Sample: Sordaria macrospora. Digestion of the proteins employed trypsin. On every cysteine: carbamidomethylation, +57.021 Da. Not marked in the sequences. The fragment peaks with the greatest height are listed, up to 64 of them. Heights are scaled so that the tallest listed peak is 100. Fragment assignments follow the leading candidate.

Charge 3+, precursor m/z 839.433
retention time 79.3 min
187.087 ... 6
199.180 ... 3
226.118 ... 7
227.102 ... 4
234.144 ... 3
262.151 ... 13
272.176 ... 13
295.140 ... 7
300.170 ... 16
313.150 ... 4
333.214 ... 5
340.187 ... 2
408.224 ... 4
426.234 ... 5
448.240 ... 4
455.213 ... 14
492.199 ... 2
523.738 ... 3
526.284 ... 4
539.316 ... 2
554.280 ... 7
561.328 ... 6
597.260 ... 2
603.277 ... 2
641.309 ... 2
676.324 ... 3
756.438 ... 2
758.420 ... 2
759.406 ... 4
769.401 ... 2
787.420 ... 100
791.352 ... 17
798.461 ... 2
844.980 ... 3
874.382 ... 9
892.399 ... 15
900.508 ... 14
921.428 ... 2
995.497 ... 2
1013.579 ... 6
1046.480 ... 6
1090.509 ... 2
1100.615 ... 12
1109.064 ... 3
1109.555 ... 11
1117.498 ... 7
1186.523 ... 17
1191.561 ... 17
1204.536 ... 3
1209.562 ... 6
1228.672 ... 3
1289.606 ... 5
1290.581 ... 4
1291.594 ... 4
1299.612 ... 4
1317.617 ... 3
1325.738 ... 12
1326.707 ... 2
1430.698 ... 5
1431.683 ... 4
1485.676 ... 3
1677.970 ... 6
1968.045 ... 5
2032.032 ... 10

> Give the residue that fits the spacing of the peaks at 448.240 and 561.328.
With a residue mass of 113.084, leucine or isoleucine (L/I) matches the gap of 113.088.

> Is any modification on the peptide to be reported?
No, there is none to report.

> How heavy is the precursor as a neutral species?
2515.277 Da, from (m/z − 1.00728) × 3.

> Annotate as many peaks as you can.
  234.144 y2 +SK
  333.214 y3 +V
  448.240 y4 +D
  561.328 y5 +L
  787.420 y7 +PE
  900.508 y8 +I
  1013.579 y9 +L
  1100.615 y10 +S
  1228.672 y12 +GA
  1325.738 y13 +P
  1109.064 y21^2
  300.170 b2 +LW
  791.352 b6
  1090.509 b9 +IAD
  1191.561 b10 +T
  769.401 y7-H2O
  1485.676 b14-H2O
  272.176 a2
  226.118 internal-PGA
  227.102 internal-PE
  313.150 internal-PGAS
  340.187 internal-IPE
  426.234 internal-PGASL
  455.213 internal-PELD
  492.199 internal-PPHC
  539.316 internal-PGASLI
  554.280 internal-PELDV
  641.309 internal-PELDVS
  676.324 internal-PPHCIA

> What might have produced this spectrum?
LWPPHCIADTPGASLIPELDVSK
Chance of being right: 99%
Not ruled out: none in contention

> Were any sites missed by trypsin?
No.

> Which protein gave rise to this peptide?
nicotinamidase (SMACR_01393, A0A8S8ZUH5), residues 141 to 163.

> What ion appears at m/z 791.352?
The identity of the m/z 791.352 peak is b6: the first 6 residues (LWPPHC), charge 1+.

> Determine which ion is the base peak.
What appears at m/z 787.420 is y7, namely the last 7 residues (PELDVSK), charge 1+.